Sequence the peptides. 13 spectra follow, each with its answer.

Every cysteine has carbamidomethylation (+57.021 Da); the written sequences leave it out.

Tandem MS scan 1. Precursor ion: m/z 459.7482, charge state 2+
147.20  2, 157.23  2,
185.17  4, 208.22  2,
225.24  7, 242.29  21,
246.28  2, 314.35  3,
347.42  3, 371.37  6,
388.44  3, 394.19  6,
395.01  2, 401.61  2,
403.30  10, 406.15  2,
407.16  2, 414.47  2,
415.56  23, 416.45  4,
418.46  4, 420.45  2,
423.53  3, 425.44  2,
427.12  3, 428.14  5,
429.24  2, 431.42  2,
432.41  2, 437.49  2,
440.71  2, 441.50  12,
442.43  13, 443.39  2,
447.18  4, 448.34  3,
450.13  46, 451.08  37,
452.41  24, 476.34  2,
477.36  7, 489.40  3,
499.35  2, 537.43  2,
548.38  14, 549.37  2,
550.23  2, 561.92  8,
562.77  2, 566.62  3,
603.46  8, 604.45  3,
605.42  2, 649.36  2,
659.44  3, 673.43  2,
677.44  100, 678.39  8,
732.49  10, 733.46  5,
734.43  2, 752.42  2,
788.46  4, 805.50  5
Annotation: 147.20 -> y1 +K | 246.28 -> y2 +V | 477.36 -> y5 +GSS | 548.38 -> y6 +A | 677.44 -> y7 +E | 805.50 -> y8 +Q | 242.29 -> b2 +IQ | 371.37 -> b3 +E | 442.43 -> b4 +A | 499.35 -> b5 +G | 673.43 -> b7 +SS | 659.44 -> y7-H2O | 788.46 -> y8-NH3 | 225.24 -> b2-NH3 | 403.30 -> y4-NH3 or y8++ | 443.39 -> b4 isotope | 549.37 -> y6 isotope | 678.39 -> y7 isotope
Best hit: IQEAGSSVK (firm)
Mods: none
Matched intensity: 44%
Bonds covered: 7 of 8
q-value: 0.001
Organism: Magallana gigas

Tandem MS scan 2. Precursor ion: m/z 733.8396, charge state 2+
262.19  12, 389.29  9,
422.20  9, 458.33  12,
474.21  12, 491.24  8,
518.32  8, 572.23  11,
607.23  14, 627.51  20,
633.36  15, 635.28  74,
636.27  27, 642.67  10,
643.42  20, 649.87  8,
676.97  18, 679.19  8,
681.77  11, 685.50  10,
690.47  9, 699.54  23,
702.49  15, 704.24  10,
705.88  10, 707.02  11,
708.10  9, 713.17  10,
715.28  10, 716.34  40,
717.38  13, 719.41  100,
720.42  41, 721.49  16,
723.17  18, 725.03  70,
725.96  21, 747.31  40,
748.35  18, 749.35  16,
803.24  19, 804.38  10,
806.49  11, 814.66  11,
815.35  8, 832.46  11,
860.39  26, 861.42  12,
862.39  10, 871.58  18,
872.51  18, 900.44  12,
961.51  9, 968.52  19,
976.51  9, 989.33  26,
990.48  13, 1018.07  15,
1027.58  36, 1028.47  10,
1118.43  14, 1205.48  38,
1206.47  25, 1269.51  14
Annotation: 389.29 -> y3 +TLR | 518.32 -> y4 +E | 633.36 -> y5 +D | 747.31 -> y6 +N | 860.39 -> y7 +I | 989.33 -> y8 +E | 1118.43 -> y9 +E | 1205.48 -> y10 +S | 676.97 -> y11++ +F | 262.19 -> b2 +NF | 607.23 -> b5 +SEE | 725.03 -> precursor-H2O++ | 748.35 -> y6 isotope | 861.42 -> y7 isotope | 990.48 -> y8 isotope | 1206.47 -> y10 isotope
Best hit: NFSEEINDETLR (firm)
Mods: none
Matched intensity: 30%
Bonds covered: 9 of 11
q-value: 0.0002

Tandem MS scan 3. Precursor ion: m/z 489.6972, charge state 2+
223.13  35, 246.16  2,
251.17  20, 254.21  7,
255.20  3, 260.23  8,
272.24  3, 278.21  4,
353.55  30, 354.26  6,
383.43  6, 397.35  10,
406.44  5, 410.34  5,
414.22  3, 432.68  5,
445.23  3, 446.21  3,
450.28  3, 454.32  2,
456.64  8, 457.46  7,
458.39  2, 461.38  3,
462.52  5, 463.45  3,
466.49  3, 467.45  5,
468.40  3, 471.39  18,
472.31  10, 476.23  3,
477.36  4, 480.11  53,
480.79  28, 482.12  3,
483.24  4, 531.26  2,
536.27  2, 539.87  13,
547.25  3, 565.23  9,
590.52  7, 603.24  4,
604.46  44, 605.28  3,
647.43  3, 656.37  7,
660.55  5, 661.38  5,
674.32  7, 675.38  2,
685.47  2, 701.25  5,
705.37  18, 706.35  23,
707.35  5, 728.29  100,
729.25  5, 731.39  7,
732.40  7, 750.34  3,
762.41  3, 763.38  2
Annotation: 278.21 -> y2 +MK | 450.28 -> y4 +GD | 565.23 -> y5 +D | 728.29 -> y6 +Y | 251.17 -> b2 +SY | 414.22 -> b3 +Y | 701.25 -> b6 +DGD | 547.25 -> y5-H2O | 223.13 -> a2 | 480.79 -> precursor-H2O++ | 729.25 -> y6 isotope
Best hit: SYYDGDMK (firm)
Mods: none
Matched intensity: 35%
Bonds covered: 4 of 7
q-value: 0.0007

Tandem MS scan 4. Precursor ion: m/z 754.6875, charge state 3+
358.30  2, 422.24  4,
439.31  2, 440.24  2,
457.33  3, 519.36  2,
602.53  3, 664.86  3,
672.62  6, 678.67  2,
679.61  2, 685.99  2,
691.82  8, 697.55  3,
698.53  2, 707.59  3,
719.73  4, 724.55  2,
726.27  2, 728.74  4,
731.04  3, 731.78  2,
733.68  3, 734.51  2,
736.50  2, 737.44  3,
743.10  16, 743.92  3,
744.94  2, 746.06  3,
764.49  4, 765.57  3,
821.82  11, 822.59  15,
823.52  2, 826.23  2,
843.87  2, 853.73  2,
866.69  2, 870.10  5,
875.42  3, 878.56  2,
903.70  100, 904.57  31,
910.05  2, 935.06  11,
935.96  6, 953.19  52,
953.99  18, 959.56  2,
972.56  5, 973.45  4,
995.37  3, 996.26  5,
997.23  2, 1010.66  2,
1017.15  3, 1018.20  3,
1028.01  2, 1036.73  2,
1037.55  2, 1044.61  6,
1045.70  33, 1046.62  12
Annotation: 764.49 -> y12++ | 821.82 -> y13++ +D | 903.70 -> y14++ +Y | 953.19 -> y15++ +V | 1017.15 -> y16++ +Q | 1045.70 -> y17++ +G | 358.30 -> b4 | 457.33 -> b5 +V | 1044.61 -> b18++ | 439.31 -> b5-H2O
Best hit: ATGQVYDDFIDEFMEAVRR (firm)
Mods: none
Matched intensity: 47%
Bonds covered: 7 of 18
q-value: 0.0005

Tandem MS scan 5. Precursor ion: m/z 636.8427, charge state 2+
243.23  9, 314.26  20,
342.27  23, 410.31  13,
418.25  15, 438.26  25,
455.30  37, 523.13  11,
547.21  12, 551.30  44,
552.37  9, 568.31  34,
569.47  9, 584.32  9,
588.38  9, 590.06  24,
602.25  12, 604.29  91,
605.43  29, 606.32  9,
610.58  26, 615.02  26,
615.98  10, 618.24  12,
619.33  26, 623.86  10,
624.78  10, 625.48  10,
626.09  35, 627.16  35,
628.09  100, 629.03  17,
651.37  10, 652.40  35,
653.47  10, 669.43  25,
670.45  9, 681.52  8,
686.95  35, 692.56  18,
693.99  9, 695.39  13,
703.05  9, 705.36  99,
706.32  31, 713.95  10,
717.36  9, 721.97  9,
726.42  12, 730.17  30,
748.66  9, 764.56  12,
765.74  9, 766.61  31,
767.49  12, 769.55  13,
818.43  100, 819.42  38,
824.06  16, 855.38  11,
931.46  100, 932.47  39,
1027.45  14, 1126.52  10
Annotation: 418.25 -> y4 | 547.21 -> y5 +E | 604.29 -> y6 +G | 705.36 -> y7 +T | 818.43 -> y8 +L | 931.46 -> y9 +L | 243.23 -> b3 +AGN | 342.27 -> b4 +V | 455.30 -> b5 +L | 568.31 -> b6 +L | 669.43 -> b7 +T | 726.42 -> b8 +G | 855.38 -> b9 +E | 1027.45 -> b11 +GD | 1126.52 -> b12 +V | 438.26 -> b5-NH3 | 551.30 -> b6-NH3 | 651.37 -> b7-H2O | 652.40 -> b7-NH3 | 314.26 -> a4 | 628.09 -> precursor-H2O++ | 552.37 -> b6-NH3 isotope | 569.47 -> b6 isotope | 605.43 -> y6 isotope | 653.47 -> b7-NH3 isotope | 670.45 -> b7 isotope | 706.32 -> y7 isotope | 819.42 -> y8 isotope | 932.47 -> y9 isotope
Best hit: AGNVLLTGEGDVK (firm)
Mods: none
Matched intensity: 64%
Bonds covered: 9 of 12
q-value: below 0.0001

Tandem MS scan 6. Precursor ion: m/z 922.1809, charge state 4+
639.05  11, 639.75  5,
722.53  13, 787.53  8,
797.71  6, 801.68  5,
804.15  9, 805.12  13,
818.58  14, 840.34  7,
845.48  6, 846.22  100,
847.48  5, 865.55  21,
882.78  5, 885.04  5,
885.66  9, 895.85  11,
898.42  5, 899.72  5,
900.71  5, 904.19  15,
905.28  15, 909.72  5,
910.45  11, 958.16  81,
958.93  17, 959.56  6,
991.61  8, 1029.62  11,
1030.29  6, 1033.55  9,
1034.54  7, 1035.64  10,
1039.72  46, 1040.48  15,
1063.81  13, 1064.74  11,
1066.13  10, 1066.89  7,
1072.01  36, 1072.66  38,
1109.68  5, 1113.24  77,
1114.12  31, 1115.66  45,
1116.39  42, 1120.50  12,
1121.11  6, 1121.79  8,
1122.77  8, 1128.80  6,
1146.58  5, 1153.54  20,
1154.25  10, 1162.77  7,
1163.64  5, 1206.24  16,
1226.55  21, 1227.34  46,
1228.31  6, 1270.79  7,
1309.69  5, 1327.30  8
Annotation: 958.16 -> y17++ | 1039.72 -> y18++ +Y | 1113.24 -> y19++ +F | 1162.77 -> y20++ +V | 1206.24 -> y21++ +S | 1327.30 -> y23++ +IE | 1033.55 -> b9 | 1146.58 -> b10 +I | 845.48 -> b7-H2O | 1153.54 -> y30+++ or y20-H2O++ | 1034.54 -> b9 isotope
Best hit: DLLMQDFAVIESVFYPSEGSNLTPAHHYSDFR (good)
Mods: none
Matched intensity: 27%
Bonds covered: 7 of 31
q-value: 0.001

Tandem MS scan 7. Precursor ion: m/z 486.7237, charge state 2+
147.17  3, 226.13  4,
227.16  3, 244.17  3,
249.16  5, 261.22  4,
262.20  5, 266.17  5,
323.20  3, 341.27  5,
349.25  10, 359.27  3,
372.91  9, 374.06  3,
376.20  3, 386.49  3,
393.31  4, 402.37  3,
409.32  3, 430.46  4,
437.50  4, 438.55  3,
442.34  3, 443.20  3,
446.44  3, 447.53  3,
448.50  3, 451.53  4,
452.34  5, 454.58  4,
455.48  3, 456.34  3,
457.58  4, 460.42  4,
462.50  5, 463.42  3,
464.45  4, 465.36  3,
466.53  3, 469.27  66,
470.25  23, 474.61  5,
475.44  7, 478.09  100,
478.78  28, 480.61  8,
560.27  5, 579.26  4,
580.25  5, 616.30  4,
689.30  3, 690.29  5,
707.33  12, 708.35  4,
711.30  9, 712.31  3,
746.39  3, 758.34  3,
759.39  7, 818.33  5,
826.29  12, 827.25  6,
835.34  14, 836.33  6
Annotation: 147.17 -> y1 +K | 262.20 -> y2 +D | 393.31 -> y3 +M | 579.26 -> y4 +W | 707.33 -> y5 +Q | 835.34 -> y6 +Q | 266.17 -> b2 +HQ | 580.25 -> b4 +QW | 711.30 -> b5 +M | 826.29 -> b6 +D | 244.17 -> y2-H2O | 689.30 -> y5-H2O | 690.29 -> y5-NH3 | 818.33 -> y6-NH3 | 249.16 -> b2-NH3 | 478.09 -> precursor-H2O++ | 708.35 -> y5 isotope | 712.31 -> b5 isotope | 827.25 -> b6 isotope | 836.33 -> y6 isotope
Best hit: HQQWMDK (firm)
Mods: none
Matched intensity: 43%
Bonds covered: 6 of 6
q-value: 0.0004

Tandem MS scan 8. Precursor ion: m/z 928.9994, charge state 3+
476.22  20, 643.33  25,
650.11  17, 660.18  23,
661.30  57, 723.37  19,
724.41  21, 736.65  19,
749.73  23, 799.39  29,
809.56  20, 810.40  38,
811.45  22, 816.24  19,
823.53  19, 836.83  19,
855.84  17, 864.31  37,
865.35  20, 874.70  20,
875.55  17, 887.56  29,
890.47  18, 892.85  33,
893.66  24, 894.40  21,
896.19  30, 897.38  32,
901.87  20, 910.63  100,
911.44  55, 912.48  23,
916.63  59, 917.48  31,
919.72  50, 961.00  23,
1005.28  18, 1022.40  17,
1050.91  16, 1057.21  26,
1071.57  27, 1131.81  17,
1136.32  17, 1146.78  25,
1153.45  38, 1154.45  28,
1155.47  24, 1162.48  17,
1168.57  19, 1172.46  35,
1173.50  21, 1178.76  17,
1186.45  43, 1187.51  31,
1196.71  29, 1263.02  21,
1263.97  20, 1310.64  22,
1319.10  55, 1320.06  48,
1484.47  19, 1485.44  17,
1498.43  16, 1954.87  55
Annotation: 476.22 -> y4 | 723.37 -> y6 +SC | 810.40 -> y7 +S | 897.38 -> y8 +S | 1057.21 -> y9 +C | 1172.46 -> y10 +D | 643.33 -> y11++ +I | 1022.40 -> b9 | 1005.28 -> b9-NH3 | 855.84 -> b15-H2O++ | 811.45 -> y7 isotope | 1173.50 -> y10 isotope
Best hit: CDGQNDCGDM[Oxidation]SDEIDCSSSCSELK (good)
Mods: oxidation on M10
Matched intensity: 16%
Bonds covered: 8 of 23
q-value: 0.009
Organism: Magallana gigas

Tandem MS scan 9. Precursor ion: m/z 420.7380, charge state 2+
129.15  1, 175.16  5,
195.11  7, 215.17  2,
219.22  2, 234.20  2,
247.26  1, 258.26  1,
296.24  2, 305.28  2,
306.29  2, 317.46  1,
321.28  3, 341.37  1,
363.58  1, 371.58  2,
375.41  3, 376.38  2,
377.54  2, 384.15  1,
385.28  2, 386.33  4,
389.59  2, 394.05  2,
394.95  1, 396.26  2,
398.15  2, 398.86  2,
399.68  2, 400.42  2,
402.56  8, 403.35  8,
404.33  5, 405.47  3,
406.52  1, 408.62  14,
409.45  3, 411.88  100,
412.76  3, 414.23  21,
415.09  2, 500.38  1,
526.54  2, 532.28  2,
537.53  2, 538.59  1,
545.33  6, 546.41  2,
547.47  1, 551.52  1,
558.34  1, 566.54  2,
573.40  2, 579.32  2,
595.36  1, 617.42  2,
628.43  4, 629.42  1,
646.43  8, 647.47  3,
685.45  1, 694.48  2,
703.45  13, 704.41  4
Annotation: 175.16 -> y1 +R | 375.41 -> y3 +LS | 545.33 -> y5 +GI | 646.43 -> y6 +T | 703.45 -> y7 +G | 195.11 -> b2 +HG | 579.32 -> b6 | 628.43 -> y6-H2O | 411.88 -> precursor-H2O++ | 546.41 -> y5 isotope | 647.47 -> y6 isotope | 704.41 -> y7 isotope
Best hit: HGTGILSR (firm)
Mods: none
Matched intensity: 53%
Bonds covered: 6 of 7
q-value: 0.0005

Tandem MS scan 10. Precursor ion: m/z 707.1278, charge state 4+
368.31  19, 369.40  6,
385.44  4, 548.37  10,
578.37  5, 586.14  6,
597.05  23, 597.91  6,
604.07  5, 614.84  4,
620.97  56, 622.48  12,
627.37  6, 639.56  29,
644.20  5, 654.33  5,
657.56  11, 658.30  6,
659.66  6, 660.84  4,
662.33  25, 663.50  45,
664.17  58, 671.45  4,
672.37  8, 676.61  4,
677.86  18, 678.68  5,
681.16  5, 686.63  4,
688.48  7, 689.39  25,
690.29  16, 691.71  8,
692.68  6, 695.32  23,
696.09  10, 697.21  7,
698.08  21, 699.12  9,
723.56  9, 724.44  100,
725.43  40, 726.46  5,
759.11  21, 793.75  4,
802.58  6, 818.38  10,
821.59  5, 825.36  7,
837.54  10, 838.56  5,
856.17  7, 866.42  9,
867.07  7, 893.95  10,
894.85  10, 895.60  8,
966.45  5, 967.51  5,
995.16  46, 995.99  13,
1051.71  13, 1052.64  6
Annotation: 627.37 -> y6 | 724.44 -> y7 +P | 837.54 -> y8 +L | 966.45 -> y9 +E | 639.56 -> b13++ | 723.56 -> b15++ +PA | 759.11 -> b16++ +A | 866.42 -> b19++ +SGA | 597.05 -> b20+++ +G | 620.97 -> b21+++ +A | 995.16 -> b22++ +E | 1051.71 -> b23++ +L | 818.38 -> b27+++ | 893.95 -> b29+++ +NI | 725.43 -> y7 isotope | 838.56 -> y8 isotope
Best hit: TAHSVVRPASEAAPAASGAGAELPPGVNIK (firm)
Mods: none
Matched intensity: 44%
Bonds covered: 11 of 29
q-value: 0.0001
Organism: Magallana gigas

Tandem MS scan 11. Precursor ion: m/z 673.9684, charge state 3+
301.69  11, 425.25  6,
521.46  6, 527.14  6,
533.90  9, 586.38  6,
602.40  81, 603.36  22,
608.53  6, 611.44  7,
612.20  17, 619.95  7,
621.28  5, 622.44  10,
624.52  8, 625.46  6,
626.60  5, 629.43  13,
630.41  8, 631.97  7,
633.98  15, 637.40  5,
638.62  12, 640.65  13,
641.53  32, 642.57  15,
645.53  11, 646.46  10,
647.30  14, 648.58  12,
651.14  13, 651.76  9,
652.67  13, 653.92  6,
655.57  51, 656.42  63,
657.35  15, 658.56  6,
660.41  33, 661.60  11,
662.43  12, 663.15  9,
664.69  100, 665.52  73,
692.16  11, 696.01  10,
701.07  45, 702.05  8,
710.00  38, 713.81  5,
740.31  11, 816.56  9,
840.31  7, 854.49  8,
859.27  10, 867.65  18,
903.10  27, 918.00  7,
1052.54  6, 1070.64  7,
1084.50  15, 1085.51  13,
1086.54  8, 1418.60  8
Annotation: 602.40 -> y5 | 301.69 -> y5++ | 816.56 -> y7 +DV | 867.65 -> y15++ | 903.10 -> y16++ +A | 645.53 -> b6 | 1418.60 -> b13 | 710.00 -> b13++ | 859.27 -> b16++ +PMA | 586.38 -> y10-H2O++ | 701.07 -> b13-H2O++ or y6 | 603.36 -> y5 isotope
Best hit: NTATKEGEEEDDVPMAQR (good)
Mods: none
Matched intensity: 27%
Bonds covered: 6 of 17
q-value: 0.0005

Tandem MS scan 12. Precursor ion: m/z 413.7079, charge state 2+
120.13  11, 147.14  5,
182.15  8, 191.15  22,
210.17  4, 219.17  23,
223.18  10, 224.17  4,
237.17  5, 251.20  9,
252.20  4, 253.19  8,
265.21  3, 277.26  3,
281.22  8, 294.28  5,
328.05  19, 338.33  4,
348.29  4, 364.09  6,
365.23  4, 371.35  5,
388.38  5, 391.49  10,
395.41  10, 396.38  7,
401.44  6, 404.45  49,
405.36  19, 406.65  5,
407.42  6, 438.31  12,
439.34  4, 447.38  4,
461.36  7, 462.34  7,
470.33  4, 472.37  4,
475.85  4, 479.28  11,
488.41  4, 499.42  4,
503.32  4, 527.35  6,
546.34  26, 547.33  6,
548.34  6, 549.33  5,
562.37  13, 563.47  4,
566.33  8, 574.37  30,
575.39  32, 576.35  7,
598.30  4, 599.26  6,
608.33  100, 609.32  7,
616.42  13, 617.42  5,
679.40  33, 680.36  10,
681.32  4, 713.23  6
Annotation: 147.14 -> y1 +K | 294.28 -> y2 +F | 365.23 -> y3 +A | 479.28 -> y4 +N | 608.33 -> y5 +E | 679.40 -> y6 +A | 219.17 -> b2 +FA | 680.36 -> b6 | 191.15 -> a2 | 404.45 -> precursor-H2O++ | 609.32 -> y5 isotope | 681.32 -> b6 isotope
Best hit: FAENAFK (firm)
Mods: none
Matched intensity: 40%
Bonds covered: 6 of 6
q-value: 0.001

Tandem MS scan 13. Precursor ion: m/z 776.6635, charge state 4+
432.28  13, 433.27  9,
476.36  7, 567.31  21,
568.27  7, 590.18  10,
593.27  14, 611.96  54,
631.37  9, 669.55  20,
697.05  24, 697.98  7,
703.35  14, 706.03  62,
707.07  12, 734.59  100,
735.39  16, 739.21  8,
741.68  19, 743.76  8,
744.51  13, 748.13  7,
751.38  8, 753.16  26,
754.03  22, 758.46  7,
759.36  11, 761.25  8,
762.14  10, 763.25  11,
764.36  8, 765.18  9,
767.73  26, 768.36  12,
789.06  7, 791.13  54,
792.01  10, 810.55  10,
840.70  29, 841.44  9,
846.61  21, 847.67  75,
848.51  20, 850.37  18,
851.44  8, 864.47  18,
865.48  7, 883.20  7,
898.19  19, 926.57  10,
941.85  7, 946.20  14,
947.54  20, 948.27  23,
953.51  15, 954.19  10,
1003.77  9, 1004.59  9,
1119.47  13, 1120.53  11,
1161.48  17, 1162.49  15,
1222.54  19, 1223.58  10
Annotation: 432.28 -> y4 | 734.59 -> y13++ | 791.13 -> y14++ +L | 847.67 -> y15++ +L | 898.19 -> y16++ +T | 567.31 -> b5 | 751.38 -> b7 +PS | 864.47 -> b8 +I | 476.36 -> b9++ +S | 706.03 -> b13++ | 846.61 -> y23+++ or b8-H2O | 568.27 -> b5 isotope | 865.48 -> b8 isotope
Best hit: LPDIQPSISEDNTLLPDIEDIKKPADVK (good)
Mods: none
Matched intensity: 37%
Bonds covered: 9 of 27
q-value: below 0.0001

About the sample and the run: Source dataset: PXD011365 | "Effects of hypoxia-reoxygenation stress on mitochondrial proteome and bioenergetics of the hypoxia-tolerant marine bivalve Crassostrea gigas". This sample is of Magallana gigas origin. Cleavage enzyme: trypsin. The fragment scans are low resolution (about ±0.5 m/z).